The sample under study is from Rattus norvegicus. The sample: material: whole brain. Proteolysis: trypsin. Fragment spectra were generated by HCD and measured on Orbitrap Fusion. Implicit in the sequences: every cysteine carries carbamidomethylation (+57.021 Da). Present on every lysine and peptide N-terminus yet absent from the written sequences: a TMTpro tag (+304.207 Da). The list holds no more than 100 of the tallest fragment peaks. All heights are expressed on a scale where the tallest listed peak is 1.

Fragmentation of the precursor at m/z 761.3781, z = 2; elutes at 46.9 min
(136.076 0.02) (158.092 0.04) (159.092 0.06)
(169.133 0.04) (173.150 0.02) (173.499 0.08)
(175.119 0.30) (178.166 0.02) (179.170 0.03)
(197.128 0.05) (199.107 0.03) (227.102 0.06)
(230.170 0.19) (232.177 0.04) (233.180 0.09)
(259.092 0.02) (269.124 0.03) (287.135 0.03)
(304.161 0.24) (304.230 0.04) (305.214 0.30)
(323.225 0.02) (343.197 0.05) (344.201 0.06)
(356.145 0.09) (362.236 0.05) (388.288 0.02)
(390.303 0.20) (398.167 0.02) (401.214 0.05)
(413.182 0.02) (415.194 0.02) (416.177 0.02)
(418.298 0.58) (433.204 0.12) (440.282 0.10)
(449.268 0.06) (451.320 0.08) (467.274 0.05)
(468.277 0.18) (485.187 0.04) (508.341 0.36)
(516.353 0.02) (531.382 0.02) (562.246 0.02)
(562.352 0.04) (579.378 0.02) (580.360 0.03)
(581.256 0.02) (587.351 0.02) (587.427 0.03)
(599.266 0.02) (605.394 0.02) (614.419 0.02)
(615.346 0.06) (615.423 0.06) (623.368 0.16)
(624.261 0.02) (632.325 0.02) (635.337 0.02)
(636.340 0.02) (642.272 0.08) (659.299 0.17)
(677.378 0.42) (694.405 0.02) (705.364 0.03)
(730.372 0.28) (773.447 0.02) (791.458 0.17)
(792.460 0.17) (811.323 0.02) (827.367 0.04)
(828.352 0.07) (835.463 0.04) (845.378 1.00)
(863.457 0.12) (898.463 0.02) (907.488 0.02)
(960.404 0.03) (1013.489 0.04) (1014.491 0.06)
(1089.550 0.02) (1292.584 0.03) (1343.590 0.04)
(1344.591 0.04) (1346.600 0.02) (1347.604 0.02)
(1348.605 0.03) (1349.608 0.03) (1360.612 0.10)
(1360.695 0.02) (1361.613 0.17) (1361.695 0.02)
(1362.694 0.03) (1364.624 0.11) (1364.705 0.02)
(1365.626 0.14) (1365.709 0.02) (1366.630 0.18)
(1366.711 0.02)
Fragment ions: 175.119 (y1); 304.161 (y2); 433.204 (y3); 562.246 (y4); 659.299 (y5); 845.378 (y6); 960.404 (y7); 362.236 (b1); 449.268 (b2); 562.352 (b3); 677.378 (b4); 863.457 (b5); 1089.550 (b7); 158.092 (y1-NH3); 287.135 (y2-NH3); 415.194 (y3-H2O); 416.177 (y3-NH3); 642.272 (y5-NH3); 827.367 (y6-H2O); 828.352 (y6-NH3); 835.463 (a5); 356.145 (internal-PEE); 413.182 (internal-WPE); 485.187 (internal-PEEE); 159.092 (W immonium); 305.214 (whole tag)
Matches:
1. GSLDWPEEER 99%
Mods: only the fixed ones | Molecular formula: C60[13C]7H101N15[15N]2O23 | Calculated monoisotopic mass: 1520.7432 Da | Mass error: -1.0 ppm | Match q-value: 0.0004 | Observed mass: 1520.742 Da | Order taken from the database: none